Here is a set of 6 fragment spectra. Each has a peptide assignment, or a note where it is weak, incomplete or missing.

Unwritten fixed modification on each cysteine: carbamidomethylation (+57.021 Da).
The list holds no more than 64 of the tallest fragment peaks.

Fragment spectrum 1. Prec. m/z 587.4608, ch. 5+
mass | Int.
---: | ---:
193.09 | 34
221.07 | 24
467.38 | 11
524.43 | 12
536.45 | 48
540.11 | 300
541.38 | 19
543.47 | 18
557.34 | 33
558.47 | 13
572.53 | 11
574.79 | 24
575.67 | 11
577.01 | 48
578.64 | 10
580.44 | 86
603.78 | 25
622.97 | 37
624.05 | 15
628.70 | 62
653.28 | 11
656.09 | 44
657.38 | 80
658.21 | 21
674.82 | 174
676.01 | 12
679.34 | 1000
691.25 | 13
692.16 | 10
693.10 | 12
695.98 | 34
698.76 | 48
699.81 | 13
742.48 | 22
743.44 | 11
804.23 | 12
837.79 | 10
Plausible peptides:
1. GYSDTNAMQVIMHEAMHNYGLEHAGR via the M+1 peak (0.85)
2. something unlisted (0.15)
Peak identities: 622.97 y16(3+) | 221.07 b2 +GY | 193.09 a2

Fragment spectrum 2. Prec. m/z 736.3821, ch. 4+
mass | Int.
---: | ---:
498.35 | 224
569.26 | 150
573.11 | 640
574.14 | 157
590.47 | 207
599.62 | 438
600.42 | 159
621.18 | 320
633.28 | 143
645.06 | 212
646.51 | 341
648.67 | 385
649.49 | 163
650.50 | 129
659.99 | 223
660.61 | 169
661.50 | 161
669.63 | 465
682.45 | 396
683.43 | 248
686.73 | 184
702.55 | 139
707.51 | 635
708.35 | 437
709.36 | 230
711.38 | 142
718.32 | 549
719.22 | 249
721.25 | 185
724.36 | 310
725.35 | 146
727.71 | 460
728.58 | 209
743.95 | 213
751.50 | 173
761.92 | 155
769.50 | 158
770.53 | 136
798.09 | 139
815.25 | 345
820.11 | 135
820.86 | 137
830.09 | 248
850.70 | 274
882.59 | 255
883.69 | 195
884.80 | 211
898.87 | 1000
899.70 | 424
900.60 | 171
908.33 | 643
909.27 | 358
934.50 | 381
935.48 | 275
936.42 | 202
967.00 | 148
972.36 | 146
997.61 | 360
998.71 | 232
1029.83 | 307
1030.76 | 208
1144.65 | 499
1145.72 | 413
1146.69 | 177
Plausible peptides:
1. RILDAISIDKDVDGFHPLNIGCLAMR via the M+3 peak (0.70)
2. RILDAISIDKDVDGFHPLN[Deamidated]IGCLAMR via the M+2 peak (0.25)
Deamidation and a 13C precursor both add about 1 Da.
Peak identities, assuming the first: 934.50 y8 | 1144.65 y10 +PL | 850.70 y15(2+) | 908.33 y16(2+) +D | 972.36 y17(2+) +K | 648.67 y17(3+) | 1029.83 y18(2+) +D | 498.35 b4 | 682.45 b6 +AI | 769.50 b7 +S | 882.59 b8 +I | 997.61 b9 +D | 621.18 b11(2+) +KD | 830.09 b15(2+) | 633.28 y5-NH3 | 751.50 b7-H2O | 707.51 y6 or b19(3+) | 935.48 y8 13C | 998.71 b9 13C

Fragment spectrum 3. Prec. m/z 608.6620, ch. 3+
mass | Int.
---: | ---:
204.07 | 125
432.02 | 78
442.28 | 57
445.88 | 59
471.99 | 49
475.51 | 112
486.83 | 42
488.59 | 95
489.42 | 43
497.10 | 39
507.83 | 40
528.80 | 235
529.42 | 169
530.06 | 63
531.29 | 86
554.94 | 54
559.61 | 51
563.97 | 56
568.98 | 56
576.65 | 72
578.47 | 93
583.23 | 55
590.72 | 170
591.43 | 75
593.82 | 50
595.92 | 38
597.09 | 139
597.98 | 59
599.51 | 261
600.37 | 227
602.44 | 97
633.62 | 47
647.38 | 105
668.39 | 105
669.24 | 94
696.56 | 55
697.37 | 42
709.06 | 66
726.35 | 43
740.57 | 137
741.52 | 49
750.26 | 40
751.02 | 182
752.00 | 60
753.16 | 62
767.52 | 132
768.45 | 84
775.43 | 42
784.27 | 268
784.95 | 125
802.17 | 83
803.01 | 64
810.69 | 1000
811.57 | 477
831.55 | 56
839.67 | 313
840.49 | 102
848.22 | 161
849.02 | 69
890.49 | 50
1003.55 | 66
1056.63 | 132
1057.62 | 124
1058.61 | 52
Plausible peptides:
1. KQSPINVPQYHVLDGK via the M+1 peak (0.70)
2. KQSPIN[Deamidated]VPQYHVLDGK (0.15)
3. KQ[Deamidated]SPINVPQYHVLDGK (0.15)
Deamidation and a 13C precursor both add about 1 Da.
Peak identities, assuming the first: 204.07 y2 +GK | 531.29 y5 +VLD | 831.55 y7 +YH | 1056.63 y9 +PQ | 528.80 y9(2+) | 740.57 y13(2+) | 784.27 y14(2+) +S | 848.22 y15(2+) +Q | 767.52 b7 | 696.56 b12(2+) | 753.16 b13(2+) +L | 810.69 b14(2+) +D | 578.47 y10(2+) or b10(2+) | 668.39 y6 or b6 | 602.44 parent-H2O(3+) | 768.45 b7 13C

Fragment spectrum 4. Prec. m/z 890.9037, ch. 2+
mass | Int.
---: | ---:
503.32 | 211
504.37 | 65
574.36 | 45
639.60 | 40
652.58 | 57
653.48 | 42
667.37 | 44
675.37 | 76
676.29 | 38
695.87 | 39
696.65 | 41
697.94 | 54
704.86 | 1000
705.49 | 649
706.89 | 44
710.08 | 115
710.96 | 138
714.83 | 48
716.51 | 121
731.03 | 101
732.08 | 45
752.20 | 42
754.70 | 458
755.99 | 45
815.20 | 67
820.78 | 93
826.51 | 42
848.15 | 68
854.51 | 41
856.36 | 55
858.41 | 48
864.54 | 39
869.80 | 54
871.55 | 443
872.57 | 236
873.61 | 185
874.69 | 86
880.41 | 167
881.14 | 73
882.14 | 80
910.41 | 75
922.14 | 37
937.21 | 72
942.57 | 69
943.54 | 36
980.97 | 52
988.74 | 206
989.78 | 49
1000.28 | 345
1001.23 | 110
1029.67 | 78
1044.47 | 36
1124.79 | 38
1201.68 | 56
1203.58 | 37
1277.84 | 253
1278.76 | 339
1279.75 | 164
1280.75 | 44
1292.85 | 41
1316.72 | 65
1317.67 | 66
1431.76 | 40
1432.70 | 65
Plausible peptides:
1. WYDN[Deamidated]GDSAPVTASLQR (0.98)
Peak identities: 503.32 y4 | 574.36 y5 +A | 675.37 y6 +T | 871.55 y8 +PV | 942.57 y9 +A | 1029.67 y10 +S | 1201.68 y12 +GD | 1316.72 y13 +N[Deamidated] | 1431.76 y14 +D | 716.51 y14(2+) | 752.20 b6 | 910.41 b8 +SA | 1278.76 b12 | 854.51 y8-NH3 | 504.37 y4 13C | 676.29 y6 13C | 872.57 y8 13C | 943.54 y9 13C | 1279.75 b12 13C | 1317.67 y13 13C

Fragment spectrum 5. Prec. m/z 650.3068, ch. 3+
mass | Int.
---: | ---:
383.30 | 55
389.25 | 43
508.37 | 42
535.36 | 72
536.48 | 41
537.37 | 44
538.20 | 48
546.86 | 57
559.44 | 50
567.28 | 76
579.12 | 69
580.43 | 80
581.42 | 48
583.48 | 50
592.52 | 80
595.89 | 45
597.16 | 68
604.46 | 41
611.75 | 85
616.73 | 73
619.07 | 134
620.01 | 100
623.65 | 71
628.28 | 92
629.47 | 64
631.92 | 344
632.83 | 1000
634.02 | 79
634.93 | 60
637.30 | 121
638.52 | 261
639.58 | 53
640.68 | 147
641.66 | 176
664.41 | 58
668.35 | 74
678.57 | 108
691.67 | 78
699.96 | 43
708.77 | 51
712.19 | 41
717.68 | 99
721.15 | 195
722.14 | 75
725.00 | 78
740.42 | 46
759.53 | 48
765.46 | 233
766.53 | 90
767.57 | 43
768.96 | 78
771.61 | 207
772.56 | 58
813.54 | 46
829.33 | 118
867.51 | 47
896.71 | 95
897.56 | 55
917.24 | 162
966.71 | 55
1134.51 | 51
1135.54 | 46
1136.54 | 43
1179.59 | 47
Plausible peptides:
1. GVSYTFGPDCVTEFLQK via the M+1 peak (0.90)
Peak identities: 535.36 y4 | 664.41 y5 +E | 765.46 y6 +T | 619.07 y10(2+) | 721.15 y12(2+) +FG | 771.61 y13(2+) +T | 896.71 y15(2+) +SY | 508.37 b5 | 592.52 b11(2+) | 638.52 y11-H2O(2+) | 389.25 b4-H2O | 637.30 b6-H2O | 766.53 y6 13C

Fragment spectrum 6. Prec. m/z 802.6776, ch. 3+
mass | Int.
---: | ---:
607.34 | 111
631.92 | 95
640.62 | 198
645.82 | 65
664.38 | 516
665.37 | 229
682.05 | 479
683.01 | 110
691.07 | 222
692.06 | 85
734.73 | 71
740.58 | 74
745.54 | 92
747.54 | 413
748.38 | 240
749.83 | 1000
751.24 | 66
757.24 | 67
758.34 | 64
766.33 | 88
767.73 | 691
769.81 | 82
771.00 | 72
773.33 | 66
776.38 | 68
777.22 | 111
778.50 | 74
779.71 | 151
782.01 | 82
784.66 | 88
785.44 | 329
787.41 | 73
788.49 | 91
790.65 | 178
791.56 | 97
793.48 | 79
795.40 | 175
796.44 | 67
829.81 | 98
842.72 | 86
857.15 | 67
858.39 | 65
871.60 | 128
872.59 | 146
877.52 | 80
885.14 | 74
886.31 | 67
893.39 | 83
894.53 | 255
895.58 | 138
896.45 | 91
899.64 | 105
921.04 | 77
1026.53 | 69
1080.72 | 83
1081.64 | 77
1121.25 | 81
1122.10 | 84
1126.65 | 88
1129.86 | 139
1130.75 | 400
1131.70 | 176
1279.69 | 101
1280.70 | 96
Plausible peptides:
1. CTDQSTSIDASLTMVMGDDMVK via the M+1 peak (0.90)
Peak identities: 607.34 y5 | 664.38 y6 +G | 795.40 y7 +M | 894.53 y8 +V | 1126.65 y10 +TM | 857.15 y16(2+) | 893.39 b8 | 1279.69 b12 | 640.62 b12(2+) | 871.60 b16(2+) | 1080.72 b20(2+) | 877.52 y8-NH3 | 682.05 b13-H2O(2+) | 747.54 b14-H2O(2+) | 1121.25 b21-H2O(2+) | 691.07 b13(2+) or y13-NH3(2+) | 796.44 y7 13C | 895.58 y8 13C | 1280.70 b12 13C

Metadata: Origin (species): Chlamydomonas reinhardtii. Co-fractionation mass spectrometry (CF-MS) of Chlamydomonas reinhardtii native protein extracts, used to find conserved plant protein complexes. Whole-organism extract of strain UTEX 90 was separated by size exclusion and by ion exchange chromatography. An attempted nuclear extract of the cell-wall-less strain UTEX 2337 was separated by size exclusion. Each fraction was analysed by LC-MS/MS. Sample conditions: run type: fraction series; strain: UTEX 2337 (cell wall-less); material: whole cells; extract: nuclear extract (CelLytic PN kit); method: size exclusion fractionation (BioSep-SEC-s4000), Orbitrap Fusion; fraction: 34. The peptides come from proteins digested with trypsin. The fragment scans are low resolution (about ±0.5 m/z).